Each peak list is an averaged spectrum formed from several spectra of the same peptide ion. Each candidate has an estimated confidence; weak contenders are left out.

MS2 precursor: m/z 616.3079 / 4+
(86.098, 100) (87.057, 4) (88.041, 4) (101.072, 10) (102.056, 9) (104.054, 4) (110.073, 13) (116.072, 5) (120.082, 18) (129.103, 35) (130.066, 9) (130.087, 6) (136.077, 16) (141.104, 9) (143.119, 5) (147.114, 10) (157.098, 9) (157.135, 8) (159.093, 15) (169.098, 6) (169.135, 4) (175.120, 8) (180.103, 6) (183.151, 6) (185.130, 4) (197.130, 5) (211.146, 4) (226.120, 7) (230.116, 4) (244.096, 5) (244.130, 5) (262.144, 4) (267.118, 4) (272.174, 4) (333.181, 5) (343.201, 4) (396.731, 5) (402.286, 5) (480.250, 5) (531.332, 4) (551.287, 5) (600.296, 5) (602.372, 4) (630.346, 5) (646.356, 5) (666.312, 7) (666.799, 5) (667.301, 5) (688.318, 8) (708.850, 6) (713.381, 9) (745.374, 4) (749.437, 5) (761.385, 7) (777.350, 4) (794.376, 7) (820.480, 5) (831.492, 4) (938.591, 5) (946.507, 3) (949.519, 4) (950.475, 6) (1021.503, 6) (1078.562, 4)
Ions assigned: Imm-L/I 86.098, y1-H2O 129.103, Imm-F 120.082, Imm-W 159.093, Imm-Q 101.072, y1 147.114, a2 141.104, Imm-E 102.056, b3 226.120, y1-NH3 130.087, b2 169.098, y6 749.437, y7 820.480, y9 1078.562, y5 602.372, y8 949.519, Imm-D 88.041
Assignment: APGSDKWQQISWEEAFDRIAK (highly likely)
PTMs: none
Formula: C111H164N30O34
Theoretical neutral mass: 2461.2026 Da
Backbone bonds with an ion: 8 of 20
Source protein: Formate dehydrogenase-O major subunit (fdoG, P32176)
Residues: 115-135
Order not shown by the fragments: A1-P2, S4-W12, D17-A20

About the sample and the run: Sampled organism(s): Escherichia coli. Fragmentation was carried out by HCD.